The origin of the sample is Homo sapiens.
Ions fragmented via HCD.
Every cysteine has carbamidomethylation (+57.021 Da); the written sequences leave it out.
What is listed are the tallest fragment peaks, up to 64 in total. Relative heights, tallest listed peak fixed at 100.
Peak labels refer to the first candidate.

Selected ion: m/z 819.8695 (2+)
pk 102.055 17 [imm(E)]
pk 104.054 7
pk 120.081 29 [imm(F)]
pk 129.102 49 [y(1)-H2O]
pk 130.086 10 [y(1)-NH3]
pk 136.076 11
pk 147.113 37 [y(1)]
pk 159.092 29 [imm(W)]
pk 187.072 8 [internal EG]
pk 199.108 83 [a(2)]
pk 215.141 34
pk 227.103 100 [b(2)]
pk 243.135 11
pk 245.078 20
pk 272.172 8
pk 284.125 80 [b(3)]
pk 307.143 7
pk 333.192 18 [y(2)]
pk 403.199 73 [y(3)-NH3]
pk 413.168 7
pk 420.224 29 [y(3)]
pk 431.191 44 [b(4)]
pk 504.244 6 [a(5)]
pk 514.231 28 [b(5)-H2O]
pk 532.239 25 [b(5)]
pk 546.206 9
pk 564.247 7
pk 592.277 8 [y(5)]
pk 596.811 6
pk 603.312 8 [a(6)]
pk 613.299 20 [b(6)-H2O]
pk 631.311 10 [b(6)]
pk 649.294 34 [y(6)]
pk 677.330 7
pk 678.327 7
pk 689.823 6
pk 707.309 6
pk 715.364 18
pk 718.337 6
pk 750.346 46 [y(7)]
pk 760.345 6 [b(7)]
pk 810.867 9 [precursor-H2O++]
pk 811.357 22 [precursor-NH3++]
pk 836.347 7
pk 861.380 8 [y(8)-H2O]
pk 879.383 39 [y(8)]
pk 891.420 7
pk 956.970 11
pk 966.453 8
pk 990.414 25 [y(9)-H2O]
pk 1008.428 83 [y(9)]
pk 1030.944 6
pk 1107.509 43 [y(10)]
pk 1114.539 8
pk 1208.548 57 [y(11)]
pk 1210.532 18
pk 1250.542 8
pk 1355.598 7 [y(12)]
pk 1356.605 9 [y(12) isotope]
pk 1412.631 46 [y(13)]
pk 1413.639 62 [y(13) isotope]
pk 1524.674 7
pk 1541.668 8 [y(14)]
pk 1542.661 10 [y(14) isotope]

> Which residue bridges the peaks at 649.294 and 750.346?
The gap comes to 101.052. The residue that fits is threonine (T), residue mass 101.048.

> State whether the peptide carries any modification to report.
None to report.

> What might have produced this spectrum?
PEGFTVEETGGDSWK 99%

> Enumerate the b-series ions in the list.
b2, b3, b4, b5, b6 and b7.

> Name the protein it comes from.
Importin-11 (IPO11, Q9UI26), residues 388 to 402.